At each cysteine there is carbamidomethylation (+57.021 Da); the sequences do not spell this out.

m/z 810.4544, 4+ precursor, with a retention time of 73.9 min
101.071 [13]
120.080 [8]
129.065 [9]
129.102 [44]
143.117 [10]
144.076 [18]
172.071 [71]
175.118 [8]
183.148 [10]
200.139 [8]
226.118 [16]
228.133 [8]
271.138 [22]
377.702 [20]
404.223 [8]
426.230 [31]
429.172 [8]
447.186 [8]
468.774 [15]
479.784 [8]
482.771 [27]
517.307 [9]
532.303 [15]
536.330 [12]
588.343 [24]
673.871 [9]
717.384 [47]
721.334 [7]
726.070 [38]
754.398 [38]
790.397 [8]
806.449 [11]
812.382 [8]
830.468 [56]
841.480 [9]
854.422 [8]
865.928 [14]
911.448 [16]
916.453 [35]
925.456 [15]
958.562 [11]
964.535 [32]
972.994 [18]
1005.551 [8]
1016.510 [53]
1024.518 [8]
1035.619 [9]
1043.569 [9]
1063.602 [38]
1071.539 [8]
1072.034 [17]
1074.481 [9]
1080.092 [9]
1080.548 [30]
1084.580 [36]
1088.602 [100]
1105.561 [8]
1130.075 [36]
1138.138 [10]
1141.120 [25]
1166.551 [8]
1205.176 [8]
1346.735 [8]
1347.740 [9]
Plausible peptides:
- VRLPCQPLVPGPELRPSAAELKLEALTQR	0.90
PTMs: only the fixed ones
Elemental formula: C143H244N42O41S
Theoretical neutral mass: 3237.8020 Da
Cleavages seen: 12 of 28
Stretches of unproven order: V1-Q6, P10-E20, T27-Q28
Labelled peaks:
101.071 [13] (imm. Q)
120.080 [8] (b2-NH3(2+))
129.065 [9] (n/a)
129.102 [44] (n/a)
143.117 [10] (n/a)
144.076 [18] (n/a)
172.071 [71] (n/a)
175.118 [8] (y1)
183.148 [10] (n/a)
200.139 [8] (n/a)
226.118 [16] (internal-QP)
228.133 [8] (n/a)
271.138 [22] (n/a)
377.702 [20] (b6(2+))
404.223 [8] (y3)
426.230 [31] (b7(2+))
429.172 [8] (n/a)
447.186 [8] (n/a)
468.774 [15] (n/a)
479.784 [8] (y8(2+))
482.771 [27] (b8(2+))
517.307 [9] (y4)
532.303 [15] (b9(2+))
536.330 [12] (y9(2+))
588.343 [24] (y5)
673.871 [9] (n/a)
717.384 [47] (y6)
721.334 [7] (n/a)
726.070 [38] (y20(3+))
754.398 [38] (b6)
790.397 [8] (n/a)
806.449 [11] (n/a)
812.382 [8] (n/a)
830.468 [56] (y7)
841.480 [9] (b23(3+))
854.422 [8] (n/a)
865.928 [14] (n/a)
911.448 [16] (n/a)
916.453 [35] (n/a)
925.456 [15] (n/a)
958.562 [11] (y8)
964.535 [32] (b8)
972.994 [18] (n/a)
1005.551 [8] (n/a)
1016.510 [53] (n/a)
1024.518 [8] (n/a)
1035.619 [9] (n/a)
1043.569 [9] (n/a)
1063.602 [38] (b9)
1071.539 [8] (n/a)
1072.034 [17] (n/a)
1074.481 [9] (n/a)
1080.092 [9] (y20-NH3(2+))
1080.548 [30] (n/a)
1084.580 [36] (b20(2+))
1088.602 [100] (y20(2+))
1105.561 [8] (n/a)
1130.075 [36] (n/a)
1138.138 [10] (y21(2+))
1141.120 [25] (b21(2+))
1166.551 [8] (n/a)
1205.176 [8] (b22(2+))
1346.735 [8] (n/a)
1347.740 [9] (n/a)

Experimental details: Source organism: Homo sapiens. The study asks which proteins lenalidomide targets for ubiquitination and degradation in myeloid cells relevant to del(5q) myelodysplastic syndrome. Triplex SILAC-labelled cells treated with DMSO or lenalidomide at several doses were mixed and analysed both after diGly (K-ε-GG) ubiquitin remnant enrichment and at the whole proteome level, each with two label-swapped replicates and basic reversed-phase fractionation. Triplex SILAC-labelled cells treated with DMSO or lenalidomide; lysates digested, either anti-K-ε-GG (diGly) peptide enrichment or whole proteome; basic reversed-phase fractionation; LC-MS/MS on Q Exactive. Experimental condition: extract: whole proteome; method: triplex SILAC (light/medium/heavy), basic reversed-phase fractionation, Q Exactive; silac mix: light lenalidomide 1 uM, medium lenalidomide 10 uM, heavy DMSO; fraction: 22. Protein digestion was performed with trypsin. MS/MS fragmentation: HCD.